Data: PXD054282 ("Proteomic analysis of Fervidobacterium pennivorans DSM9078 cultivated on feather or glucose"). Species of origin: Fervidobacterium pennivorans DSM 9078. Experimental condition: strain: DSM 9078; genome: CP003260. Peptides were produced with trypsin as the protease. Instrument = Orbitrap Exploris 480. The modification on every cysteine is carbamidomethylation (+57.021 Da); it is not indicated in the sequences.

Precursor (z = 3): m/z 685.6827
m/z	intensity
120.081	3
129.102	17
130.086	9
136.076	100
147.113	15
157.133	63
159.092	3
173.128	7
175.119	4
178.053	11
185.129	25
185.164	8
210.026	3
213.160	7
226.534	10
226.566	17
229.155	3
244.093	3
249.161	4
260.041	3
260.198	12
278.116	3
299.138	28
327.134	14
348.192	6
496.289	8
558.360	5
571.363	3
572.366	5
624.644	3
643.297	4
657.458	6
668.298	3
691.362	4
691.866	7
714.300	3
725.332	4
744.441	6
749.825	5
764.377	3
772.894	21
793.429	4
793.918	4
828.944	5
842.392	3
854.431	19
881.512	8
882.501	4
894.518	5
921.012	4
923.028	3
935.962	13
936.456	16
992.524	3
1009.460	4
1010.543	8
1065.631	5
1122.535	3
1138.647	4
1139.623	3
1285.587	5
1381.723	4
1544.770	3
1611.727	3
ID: ALYYYNEKEHWNALIK
Reliability: secure, 99%
Chemical formula: C98H139N23O26
Monoisotopic mass: 2054.0262 Da
Intensity explained: 70%
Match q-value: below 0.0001
From protein: Glycogen synthase (glgA, H9UAQ9)
Protein's organism: Fervidobacterium pennivorans
Order not shown by the fragments: A1-L2, N6-E7, E9-H10, A13-L14
Fragment annotation: 129.102 = y1-H2O | 130.086 = y1-NH3 | 136.076 = immonium Y | 147.113 = y1 | 157.133 = a2 | 159.092 = immonium W | 185.129 = b2 | 244.093 = internal-NE | 260.198 = y2 | 278.116 = internal-YN | 299.138 = internal-YY-CO | 327.134 = internal-YY | 348.192 = b3 | 558.360 = y5 | 691.362 = y11^2 | 691.866 = y11^2 isotope | 744.441 = y6 | 764.377 = y12-NH3^2 | 772.894 = y12^2 | 854.431 = y13^2 | 935.962 = y14^2 | 936.456 = y14^2 isotope | 992.524 = y8-H2O | 1010.543 = y8 | 1138.647 = y9 | 1381.723 = y11 | 1544.770 = y12 | 1611.727 = b12